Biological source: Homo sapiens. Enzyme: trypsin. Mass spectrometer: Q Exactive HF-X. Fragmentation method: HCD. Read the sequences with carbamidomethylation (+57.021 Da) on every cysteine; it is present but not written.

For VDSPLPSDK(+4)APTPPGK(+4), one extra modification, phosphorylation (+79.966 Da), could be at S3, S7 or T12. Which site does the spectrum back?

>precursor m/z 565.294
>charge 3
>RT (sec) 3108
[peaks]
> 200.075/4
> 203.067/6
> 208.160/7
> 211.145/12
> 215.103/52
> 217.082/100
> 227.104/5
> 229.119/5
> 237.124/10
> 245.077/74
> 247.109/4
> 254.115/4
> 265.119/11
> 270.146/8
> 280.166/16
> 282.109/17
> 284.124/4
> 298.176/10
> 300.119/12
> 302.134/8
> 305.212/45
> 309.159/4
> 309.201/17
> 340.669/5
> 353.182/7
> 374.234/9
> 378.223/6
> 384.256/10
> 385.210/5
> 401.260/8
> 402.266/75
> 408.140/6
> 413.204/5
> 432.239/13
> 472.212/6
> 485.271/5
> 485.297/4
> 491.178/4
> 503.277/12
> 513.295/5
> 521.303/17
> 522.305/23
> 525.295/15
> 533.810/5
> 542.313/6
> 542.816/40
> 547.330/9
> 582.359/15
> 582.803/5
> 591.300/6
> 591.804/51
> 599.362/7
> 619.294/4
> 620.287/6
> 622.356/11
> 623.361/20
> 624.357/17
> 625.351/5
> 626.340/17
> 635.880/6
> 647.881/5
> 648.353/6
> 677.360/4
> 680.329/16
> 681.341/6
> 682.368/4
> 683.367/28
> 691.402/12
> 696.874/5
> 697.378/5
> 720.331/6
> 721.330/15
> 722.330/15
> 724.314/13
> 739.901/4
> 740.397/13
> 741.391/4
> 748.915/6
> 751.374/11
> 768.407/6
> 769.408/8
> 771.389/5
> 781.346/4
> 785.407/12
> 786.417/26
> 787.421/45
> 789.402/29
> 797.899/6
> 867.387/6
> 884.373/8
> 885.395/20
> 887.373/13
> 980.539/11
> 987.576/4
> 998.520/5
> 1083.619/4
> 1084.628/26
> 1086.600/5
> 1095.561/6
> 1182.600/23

On the basis of y6++ at 340.669, y6 at 680.329 and y7 at 751.374, the site that fits is T12, not S7. The fragment evidence, y11++ at 591.804, y6 at 680.329 and y11 at 1182.600, agrees with T12 but not with S3. The modification is on T12: VDSPLPSDK(+4)APT(ph)PPGK(+4).

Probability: 0.99
Peak labels:
402.266: y4
215.103: b2
591.804: y11++
305.212: y3
542.816: y11-H3PO4++
1084.628: y11-H3PO4
1182.600: y11
282.109: internal DSP-H2O
280.166: internal SPL-H2O
680.329: y6
582.359: y6-H3PO4
740.397: y14++
432.239: internal PSDK(+4)
503.277: internal PSDK(+4)A
691.402: y14-H3PO4++
300.119: internal DSP
751.374: y7
384.256: y4-H2O
298.176: internal SPL
302.134: b3
208.160: y2
599.362: y12-H3PO4++
797.899: y15++
648.353: y12++
748.915: y15-H3PO4++
697.378: y13++ 13C
696.874: y13++
340.669: y6++
647.881: y13-H3PO4++
582.803: y11-H2O++
413.204: internal DSPL
998.520: y9
987.576: y10-H3PO4
485.297: y5-H3PO4
284.124: b3-H2O